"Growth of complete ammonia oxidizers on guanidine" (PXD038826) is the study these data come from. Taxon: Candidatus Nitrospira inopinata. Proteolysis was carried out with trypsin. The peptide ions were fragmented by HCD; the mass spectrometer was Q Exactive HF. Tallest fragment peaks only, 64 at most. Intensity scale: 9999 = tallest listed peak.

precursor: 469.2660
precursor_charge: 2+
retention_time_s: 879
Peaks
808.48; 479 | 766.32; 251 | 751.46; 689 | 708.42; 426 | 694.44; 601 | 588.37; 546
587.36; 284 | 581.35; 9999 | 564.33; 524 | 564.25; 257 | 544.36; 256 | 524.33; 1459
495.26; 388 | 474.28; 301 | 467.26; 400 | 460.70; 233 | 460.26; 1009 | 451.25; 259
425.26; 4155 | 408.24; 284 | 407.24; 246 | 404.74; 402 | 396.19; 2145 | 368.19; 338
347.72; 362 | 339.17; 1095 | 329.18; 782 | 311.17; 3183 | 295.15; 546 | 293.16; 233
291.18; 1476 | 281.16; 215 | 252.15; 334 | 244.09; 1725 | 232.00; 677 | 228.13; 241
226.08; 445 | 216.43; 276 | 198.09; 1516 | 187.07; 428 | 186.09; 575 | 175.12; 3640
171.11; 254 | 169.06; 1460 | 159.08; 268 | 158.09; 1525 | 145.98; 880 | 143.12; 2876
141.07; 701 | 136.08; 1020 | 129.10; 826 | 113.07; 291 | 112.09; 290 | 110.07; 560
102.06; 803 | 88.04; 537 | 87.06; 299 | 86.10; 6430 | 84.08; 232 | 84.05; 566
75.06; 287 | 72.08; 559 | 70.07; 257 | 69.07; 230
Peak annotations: 175.12: y1, 425.26: y3, 524.33: y4, 581.35: y5, 291.18: y5++, 694.44: y6, 347.72: y6++, 751.46: y7, 808.48: y8, 404.74: y8++, 187.07: b2, 244.09: b3, 158.09: y1-NH3, 295.15: y2-NH3, 408.24: y3-NH3, 564.33: y5-NH3, 169.06: b2-H2O, 226.08: b3-H2O, 339.17: b4-H2O, 396.19: b5-H2O, 495.26: b6-H2O, 102.06: a1, 159.08: a2, 460.26: prec-H2O++, 143.12: int GI-CO, 171.11: int GI, 228.13: int GGI, 407.24: int GVIH, 72.08: Imm-V, 84.05: Imm-E-H2O, 86.10: Imm-L/I, 110.07: Imm-H, 112.09: Imm-R-NH3
Peptide call: EGGIGVIHR - confident
Modifications: none
Chemical formula: C40H68N14O12
Explained intensity: 74%
Cleavages seen: 7 of 8
Organism: Candidatus Nitrospira